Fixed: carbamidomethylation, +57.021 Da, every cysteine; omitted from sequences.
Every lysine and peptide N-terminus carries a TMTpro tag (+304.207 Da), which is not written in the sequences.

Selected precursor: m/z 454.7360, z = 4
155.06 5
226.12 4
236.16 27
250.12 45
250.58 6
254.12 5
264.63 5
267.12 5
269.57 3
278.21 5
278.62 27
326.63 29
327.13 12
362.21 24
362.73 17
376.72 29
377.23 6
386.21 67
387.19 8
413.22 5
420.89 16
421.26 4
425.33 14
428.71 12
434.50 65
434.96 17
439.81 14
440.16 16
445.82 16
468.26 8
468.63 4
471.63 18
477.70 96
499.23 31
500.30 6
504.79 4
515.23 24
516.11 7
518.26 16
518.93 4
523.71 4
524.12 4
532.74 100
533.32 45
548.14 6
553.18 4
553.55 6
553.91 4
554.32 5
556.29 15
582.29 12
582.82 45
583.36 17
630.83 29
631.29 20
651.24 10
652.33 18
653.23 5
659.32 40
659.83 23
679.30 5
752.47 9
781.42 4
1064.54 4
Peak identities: y8²⁺ (532.74), b10³⁺ (477.70), y3 (386.21), b9³⁺ (434.50), b2²⁺ (250.12), y11²⁺ (659.32), b2 (499.23), b5²⁺ (376.72), y5²⁺ (326.63), y10²⁺ (630.83), b3²⁺ (278.62), y4 (515.23), b1 (362.21), y5 (652.33), y10³⁺ (420.89), y11³⁺ (440.16), b7²⁺ (518.26), b3 (556.29), b6²⁺ (425.33), y9²⁺ (582.29), b9²⁺ (651.24), b5 (752.47), y3 iso1 (387.19), y4 iso1 (516.11), b2 iso1 (500.30), y8 (1064.54), y8-H2O²⁺ (523.71), y6 (781.42)
Rank 1: GHGPVPWEHEPNR
Confidence in the match: 99%
Modifications: only the fixed ones
Elemental formula: C75[13C]7H119N23[15N]2O22
Calculated monoisotopic mass: 1814.9137 Da
Mass error: +0.7 ppm
Share of listed intensity explained: 66%
Bonds covered: 10 of 12
Precursor neutral mass: 1814.915 Da
Order not shown by the fragments: P11-R13

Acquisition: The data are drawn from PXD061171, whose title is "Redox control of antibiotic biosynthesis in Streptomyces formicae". Source species: Streptomyces formicae. The proteins underwent trypsin digestion. MS2 spectra: CID, acquired on Orbitrap Eclipse. Fragment tolerance: 0.5 m/z.